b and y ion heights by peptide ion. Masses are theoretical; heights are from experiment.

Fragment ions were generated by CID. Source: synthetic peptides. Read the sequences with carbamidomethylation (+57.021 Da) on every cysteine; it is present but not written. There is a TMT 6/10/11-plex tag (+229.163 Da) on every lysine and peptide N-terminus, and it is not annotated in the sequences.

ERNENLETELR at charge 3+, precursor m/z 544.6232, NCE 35
175.119 90 y1
258.161 40 b2++
288.203 280 y2
315.182 40 b3++
324.172 10 y5++
359.213 70 b1
379.703 120 b4++
380.714 50 y6++
417.246 40 y3
436.725 110 b5++
437.735 20 y7++
493.267 80 b6++
502.256 20 y8++
515.314 50 b2
518.293 200 y4
557.788 230 b7++
559.278 40 y9++
608.312 140 b8++
629.357 60 b3
637.328 100 y10++
647.336 140 y5
672.833 999 b9++
729.375 170 b10++
758.399 10 b4
760.420 70 y6
872.442 10 b5
874.463 70 y7
1003.505 10 y8

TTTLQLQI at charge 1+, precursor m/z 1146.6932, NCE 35
432.266 40 b2
533.313 120 b3
646.397 220 b4
774.456 749 b5
887.540 719 b6
1015.599 999 b7

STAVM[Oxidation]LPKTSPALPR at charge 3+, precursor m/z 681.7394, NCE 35
598.372 999 y9++
654.914 999 y10++
886.523 500 b13++
945.528 999 b7

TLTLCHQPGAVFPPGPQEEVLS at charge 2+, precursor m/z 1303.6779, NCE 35
545.350 20 b3
658.434 30 b4
801.399 20 y7
818.464 50 b5
858.420 20 y8
955.523 170 b6
1016.038 20 b17++
1052.526 999 y10
1080.559 40 b18++
1083.582 420 b7
1145.080 100 b19++
1180.635 20 b8
1194.615 180 b20++
1199.594 170 y11
1237.656 40 b9
1251.157 210 b21++
1308.693 40 b10
1407.762 260 b11
1523.774 130 y15
1554.830 849 b12
1651.883 50 b13
1805.957 30 b15

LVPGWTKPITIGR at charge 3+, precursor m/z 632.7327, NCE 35
343.254 250 b1
345.224 10 y3
442.323 300 b2
446.272 20 y4
507.337 40 y7++
557.861 60 y8++
559.356 10 y5
596.397 50 b4
620.895 170 b7++
650.901 20 y9++
656.409 170 y6
669.421 10 b8++
679.411 40 y10++
725.963 40 b9++
727.938 999 y11++
776.487 90 b10++
777.472 270 y12++
782.476 30 b5
833.029 40 b11++
861.540 80 b12++
883.524 20 b6
1013.667 20 y7
1114.715 20 y8
1300.794 30 y9
1454.868 20 y11

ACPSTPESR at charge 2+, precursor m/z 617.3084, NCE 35
175.119 10 y1
244.627 30 y4++
262.151 619 y2
301.207 160 b1
387.193 10 y7++
461.238 380 b2
467.208 20 y8++
488.246 140 y4
558.291 60 b3
589.294 90 y5
645.323 100 b4
676.326 40 y6
746.370 490 b5
773.379 440 y7
843.423 10 b6
933.409 290 y8
972.466 999 b7
1059.498 110 b8

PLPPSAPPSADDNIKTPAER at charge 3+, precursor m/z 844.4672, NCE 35
440.307 289 b2
472.251 53 y4
573.299 53 y5
579.346 394 y8++
634.413 26 b4
636.859 237 y9++
694.373 53 y10++
721.445 105 b5
729.891 53 y11++
773.407 105 y12++
792.482 184 b6
821.934 131 y13++
870.460 210 y14++
889.534 26 b7
905.978 53 y15++
930.557 53 y6
949.495 105 y16++
980.051 53 b15++
986.587 53 b8
998.021 53 y17++
1030.575 79 b16++
1043.641 26 y7
1046.547 999 y18++
1073.619 53 b9
1079.101 53 b17++
1103.089 79 y19++
1157.684 53 y8
1179.141 105 b19++
1259.683 79 b11
1272.711 53 y9
1374.710 79 b12
1458.775 26 y11
1739.913 26 y14

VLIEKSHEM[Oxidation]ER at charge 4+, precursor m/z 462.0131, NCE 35
175.119 166 y1
359.153 166 y5++
387.868 333 y7+++
402.669 166 y6++
422.604 250 b7+++
442.323 333 b2
451.197 166 y3
465.618 166 b8+++
514.630 166 b9+++
521.357 666 b5++
555.407 416 b3
557.644 416 b10+++
564.873 999 b6++
580.240 333 y4
581.298 166 y7++
633.403 166 b7++
684.449 166 b4

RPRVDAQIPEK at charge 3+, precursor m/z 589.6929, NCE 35
301.689 80 y3++
320.216 60 b3++
358.231 10 y4++
369.750 50 b4++
376.276 140 y1
386.271 50 b1
427.264 999 b5++
457.779 20 y6++
462.782 50 b6++
483.324 20 b2
505.318 70 y2
515.293 20 y7++
526.812 220 b7++
564.827 20 y8++
583.354 100 b8++
602.371 500 y3
631.880 30 b9++
639.425 20 b3
691.404 120 y10++
696.401 130 b10++
715.455 70 y4
738.494 20 b4
843.514 20 y5
853.521 20 b5
914.551 330 y6

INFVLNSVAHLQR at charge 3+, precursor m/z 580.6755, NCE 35
175.119 110 y1
277.164 10 y4++
303.178 40 y2
312.682 100 y5++
343.254 40 b1
362.217 70 y6++
405.733 80 y7++
416.262 290 y3
457.297 180 b2
462.754 160 y8++
519.296 210 y9++
553.320 869 y4
568.830 519 y10++
604.366 420 b3
624.358 999 y5
642.365 40 y11++
662.882 110 b10++
699.386 40 y12++
703.434 759 b4
719.424 140 b11++
723.426 220 y6
783.454 270 b12++
810.458 260 y7
816.518 390 b5
924.501 200 y8
930.561 130 b6
1017.593 120 b7
1037.585 60 y9
1116.661 60 b8
1187.699 40 b9